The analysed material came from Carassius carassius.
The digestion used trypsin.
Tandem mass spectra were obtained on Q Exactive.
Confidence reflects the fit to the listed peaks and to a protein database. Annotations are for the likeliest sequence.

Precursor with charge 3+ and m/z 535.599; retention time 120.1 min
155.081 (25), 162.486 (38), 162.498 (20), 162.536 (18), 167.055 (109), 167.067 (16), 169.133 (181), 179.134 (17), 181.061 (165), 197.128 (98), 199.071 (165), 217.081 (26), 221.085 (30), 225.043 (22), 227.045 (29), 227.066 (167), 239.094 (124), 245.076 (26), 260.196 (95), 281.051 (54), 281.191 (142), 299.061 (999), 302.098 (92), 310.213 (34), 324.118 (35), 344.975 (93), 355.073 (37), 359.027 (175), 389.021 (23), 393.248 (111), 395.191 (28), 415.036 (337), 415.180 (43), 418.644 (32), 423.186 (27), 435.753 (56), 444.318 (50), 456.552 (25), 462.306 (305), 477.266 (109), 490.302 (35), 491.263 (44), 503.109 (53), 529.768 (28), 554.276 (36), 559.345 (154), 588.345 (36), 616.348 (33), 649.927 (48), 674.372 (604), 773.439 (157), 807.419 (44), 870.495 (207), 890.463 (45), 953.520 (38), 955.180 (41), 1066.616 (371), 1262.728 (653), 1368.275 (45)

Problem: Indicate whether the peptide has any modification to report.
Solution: Yes. The peptide carries the following: phosphorylation on T6.

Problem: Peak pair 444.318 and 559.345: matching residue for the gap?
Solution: Subtraction gives 115.027, which matches the residue mass of aspartate (D) (115.027).

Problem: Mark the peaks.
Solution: {"int PV-CO": 169.13, "int PV": 197.13, "a2": 217.08, "b2-H2O": 227.07, "b2": 245.08, "y2": 260.20, "int DDA": 302.10, "int PVL": 310.21, "b3-H2O": 324.12, "int DDAI": 415.18, "b4-H2O": 423.19, "y8++": 435.75, "y4": 444.32, "y9-H3PO4++": 477.27, "b5": 554.28, "y5": 559.35, "y6": 674.37, "y7": 773.44, "y8": 870.50, "y9-H3PO4": 953.52, "y10-H3PO4": 1066.62, "y12-H3PO4": 1262.73}

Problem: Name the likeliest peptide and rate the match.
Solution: EDPVLT(+79.97)PVDDAIIK (0.99)